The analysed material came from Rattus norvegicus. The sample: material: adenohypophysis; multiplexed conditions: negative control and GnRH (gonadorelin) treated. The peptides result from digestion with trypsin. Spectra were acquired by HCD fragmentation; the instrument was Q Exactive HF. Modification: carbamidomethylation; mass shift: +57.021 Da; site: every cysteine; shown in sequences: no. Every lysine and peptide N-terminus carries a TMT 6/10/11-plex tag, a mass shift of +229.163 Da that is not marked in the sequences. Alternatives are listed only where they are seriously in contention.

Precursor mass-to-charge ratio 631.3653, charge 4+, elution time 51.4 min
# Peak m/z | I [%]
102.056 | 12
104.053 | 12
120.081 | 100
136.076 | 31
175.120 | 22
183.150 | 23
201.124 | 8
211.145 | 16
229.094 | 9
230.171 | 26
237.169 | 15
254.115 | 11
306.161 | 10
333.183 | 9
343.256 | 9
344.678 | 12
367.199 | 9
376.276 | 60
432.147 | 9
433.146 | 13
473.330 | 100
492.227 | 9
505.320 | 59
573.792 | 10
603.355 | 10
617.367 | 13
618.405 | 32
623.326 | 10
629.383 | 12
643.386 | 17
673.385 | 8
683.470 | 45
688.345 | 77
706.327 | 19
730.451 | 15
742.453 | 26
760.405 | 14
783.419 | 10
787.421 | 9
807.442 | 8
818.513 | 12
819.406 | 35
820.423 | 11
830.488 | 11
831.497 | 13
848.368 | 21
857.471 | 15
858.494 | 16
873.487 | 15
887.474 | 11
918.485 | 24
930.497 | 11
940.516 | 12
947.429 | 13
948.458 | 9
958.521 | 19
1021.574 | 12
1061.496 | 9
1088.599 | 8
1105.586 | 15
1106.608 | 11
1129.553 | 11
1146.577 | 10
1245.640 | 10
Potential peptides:
  MEDTLVNNVPLPSSLPLPK: 0.90
Mods: only the fixed ones
Formula: C108[13C]8H194N24[15N]2O33S
Calculated mass: 2521.4231 Da
Backbone bonds with an ion: 8 of 18
Protein: Proline-rich coiled-coil 2C (Prrc2c, A0ABK0LXS5)
Location: 2172-2190
Organism: Rattus norvegicus
Precursor neutral mass: 2521.432 Da
Order not shown by the fragments: M1-T4, P10-L15, P16-L17
Ion assignments: 473.330 (y2); 376.276 (y1); 683.470 (y4); 819.406 (b5); 230.171 (cleaved tag); 918.485 (b6); 706.327 (b4); 237.169 (y2²⁺); 104.053 (M immonium); 102.056 (E immonium); 1129.553 (b8-NH3); 1245.640 (b9); 1146.577 (b8)
Another precursor seems to contribute: LWNVDTFVPVGEMR/3 at m/z 631.34, with 175.120 (y1); 306.161 (y2); 492.227 (y4); 688.345 (y6); 787.421 (y7); 857.471 (b5); 958.521 (b6); 1105.586 (b7)